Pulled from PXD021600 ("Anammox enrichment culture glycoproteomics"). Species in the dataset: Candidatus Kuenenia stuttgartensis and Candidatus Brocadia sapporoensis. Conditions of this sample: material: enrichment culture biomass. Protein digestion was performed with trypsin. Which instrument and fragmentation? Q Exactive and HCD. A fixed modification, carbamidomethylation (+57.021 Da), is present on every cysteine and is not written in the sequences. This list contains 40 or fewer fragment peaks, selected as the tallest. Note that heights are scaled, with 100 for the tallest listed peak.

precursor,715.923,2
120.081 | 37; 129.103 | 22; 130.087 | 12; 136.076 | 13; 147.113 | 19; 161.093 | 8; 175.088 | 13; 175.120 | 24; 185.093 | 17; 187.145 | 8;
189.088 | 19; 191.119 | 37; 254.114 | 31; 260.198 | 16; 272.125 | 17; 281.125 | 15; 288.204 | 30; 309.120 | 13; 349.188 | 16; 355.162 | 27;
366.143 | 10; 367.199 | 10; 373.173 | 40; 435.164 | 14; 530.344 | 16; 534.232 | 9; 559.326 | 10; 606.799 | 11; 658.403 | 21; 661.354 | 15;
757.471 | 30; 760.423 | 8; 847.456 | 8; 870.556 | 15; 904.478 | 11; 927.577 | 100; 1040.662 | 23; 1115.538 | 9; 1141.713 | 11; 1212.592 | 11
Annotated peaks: 175.12 (y1 +R), 530.34 (y5), 658.40 (y6 +Q), 757.47 (y7 +V), 870.56 (y8 +L), 927.58 (y9 +G), 1040.66 (y10 +I), 1141.71 (y11 +T), 189.09 (b2 +ST), 272.13 (b3-18), 373.17 (b4-18), 161.09 (a2)
Proposed peptides:
#1 STTTIGLVQGLGKR | confident, 99%
Modifications: none
Molecular formula: C61H111N19O20
Calculated mass: 1429.8253 Da
Bonds covered: 9 of 13
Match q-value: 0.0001